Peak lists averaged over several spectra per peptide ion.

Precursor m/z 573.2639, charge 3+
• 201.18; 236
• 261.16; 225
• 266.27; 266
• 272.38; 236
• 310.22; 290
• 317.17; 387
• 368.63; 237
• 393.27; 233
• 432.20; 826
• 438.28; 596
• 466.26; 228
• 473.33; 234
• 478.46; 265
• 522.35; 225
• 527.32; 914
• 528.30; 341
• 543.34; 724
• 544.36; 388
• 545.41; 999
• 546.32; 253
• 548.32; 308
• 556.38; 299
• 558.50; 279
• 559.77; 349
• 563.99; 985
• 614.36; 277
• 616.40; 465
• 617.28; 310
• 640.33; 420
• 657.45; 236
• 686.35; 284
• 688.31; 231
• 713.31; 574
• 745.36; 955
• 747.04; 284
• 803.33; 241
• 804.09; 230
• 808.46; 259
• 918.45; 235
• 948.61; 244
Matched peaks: 317.17 y3, 432.20 y4, 616.40 y6, 745.36 y7, 478.46 b8-18^2+
Suggested sequence: M[Oxidation]TM[Oxidation]YATLEEAIDAAR
Confidence in the match: 90%
Modifications: oxidation on M1 and oxidation on M3 | Chemical formula: C71H116N18O27S2 | Theoretical neutral mass: 1716.7699 Da | Explained intensity: 19% | From protein: Acidic protein MsyB (msyB, P25738) | Species: Escherichia coli | Stretches of unproven order: M1-E8, A10-I11, A13-R15

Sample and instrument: Sampled organism(s): Escherichia coli. Method used for fragmentation: HCD. Fragment tolerance: 0.5 m/z.